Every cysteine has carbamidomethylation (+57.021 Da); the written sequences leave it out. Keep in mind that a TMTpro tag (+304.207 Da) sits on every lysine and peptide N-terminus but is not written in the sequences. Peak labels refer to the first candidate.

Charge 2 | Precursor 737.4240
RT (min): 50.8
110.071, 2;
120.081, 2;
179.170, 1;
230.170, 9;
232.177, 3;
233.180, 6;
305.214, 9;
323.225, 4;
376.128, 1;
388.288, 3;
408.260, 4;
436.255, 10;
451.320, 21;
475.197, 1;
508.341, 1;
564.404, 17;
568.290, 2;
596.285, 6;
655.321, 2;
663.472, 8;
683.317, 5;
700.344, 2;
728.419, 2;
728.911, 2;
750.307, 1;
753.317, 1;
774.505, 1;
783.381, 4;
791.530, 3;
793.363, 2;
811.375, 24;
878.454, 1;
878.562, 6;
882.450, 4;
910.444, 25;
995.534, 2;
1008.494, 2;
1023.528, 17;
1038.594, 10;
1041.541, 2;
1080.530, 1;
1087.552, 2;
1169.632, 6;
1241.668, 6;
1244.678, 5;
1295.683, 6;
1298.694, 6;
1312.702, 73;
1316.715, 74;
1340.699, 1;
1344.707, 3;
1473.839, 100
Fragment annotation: 451.320 (y1), 564.404 (y2), 663.472 (y3), 791.530 (y4), 878.562 (y5), 1038.594 (y6), 436.255 (b1), 596.285 (b2), 683.317 (b3), 811.375 (b4), 910.444 (b5), 1023.528 (b6), 774.505 (y4-17), 793.363 (b4-18), 408.260 (a1), 568.290 (a2), 655.321 (a3), 783.381 (a4), 882.450 (a5), 995.534 (a6), 728.419 (parent-18(2+)), 728.911 (parent-17(2+)), 1473.839 (parent), 376.128 (int. CSQ), 475.197 (int. CSQV), 305.214 (tag ion)
ID: MCSQVLK
Confidence: 0.99
Modifications: only the fixed ones
Mass error: -0.4 ppm
Bond coverage: 6 of 6
Order taken from the database: none

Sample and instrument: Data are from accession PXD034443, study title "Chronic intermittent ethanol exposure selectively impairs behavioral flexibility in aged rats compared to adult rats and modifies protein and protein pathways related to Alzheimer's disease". Derived from Rattus norvegicus. Recorded for this sample: material: hippocampus; time: aged (70 weeks old at start); tmt mix: ethanol gavage and water gavage rats; fraction: 12. Proteins were subjected to digestion with trypsin. Spectra were acquired on Q Exactive HF.